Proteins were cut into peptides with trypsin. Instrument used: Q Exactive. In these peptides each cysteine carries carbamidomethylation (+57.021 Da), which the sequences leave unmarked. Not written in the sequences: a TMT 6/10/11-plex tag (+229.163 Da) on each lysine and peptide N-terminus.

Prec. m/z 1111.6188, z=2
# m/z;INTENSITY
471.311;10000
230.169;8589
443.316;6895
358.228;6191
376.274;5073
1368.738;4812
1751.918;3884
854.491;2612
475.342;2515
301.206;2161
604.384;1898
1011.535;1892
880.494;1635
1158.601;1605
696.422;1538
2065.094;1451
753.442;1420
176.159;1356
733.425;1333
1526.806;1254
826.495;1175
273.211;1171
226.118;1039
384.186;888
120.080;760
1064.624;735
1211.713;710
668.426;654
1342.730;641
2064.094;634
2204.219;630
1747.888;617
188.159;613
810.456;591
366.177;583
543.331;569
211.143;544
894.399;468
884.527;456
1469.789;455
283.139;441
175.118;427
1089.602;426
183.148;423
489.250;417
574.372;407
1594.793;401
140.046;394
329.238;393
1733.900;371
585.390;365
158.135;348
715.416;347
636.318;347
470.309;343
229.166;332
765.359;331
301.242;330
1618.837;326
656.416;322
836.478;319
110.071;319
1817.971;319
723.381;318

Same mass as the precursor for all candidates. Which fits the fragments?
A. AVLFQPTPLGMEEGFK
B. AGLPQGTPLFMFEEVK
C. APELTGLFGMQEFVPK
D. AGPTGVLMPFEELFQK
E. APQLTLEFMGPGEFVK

AGLPQGTPLFMFEEVK (B).

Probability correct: 99%
Fragment assignments:
120.080	F immonium
183.148	internal LP-CO
211.143	internal LP
226.118	internal PQ
230.169	cleaved tag
273.211	a1
283.139	internal PQG
301.206	b1
358.228	b2
376.274	y1
384.186	internal PQGT
443.316	a3
471.311	b3
475.342	y2
489.250	internal PLFM
604.384	y3
636.318	internal PLFMF
668.426	a5
696.422	b5
715.416	y4-H2O
733.425	y4
753.442	b6
765.359	internal PLFMFE
826.495	a7
836.478	b7-H2O
854.491	b7
880.494	y5
1011.535	y6
1064.624	b9
1158.601	y7
1342.730	b11
1368.738	y9
1469.789	y10
1526.806	y11
1618.837	b13
1733.900	y13-H2O
1747.888	b14
1751.918	y13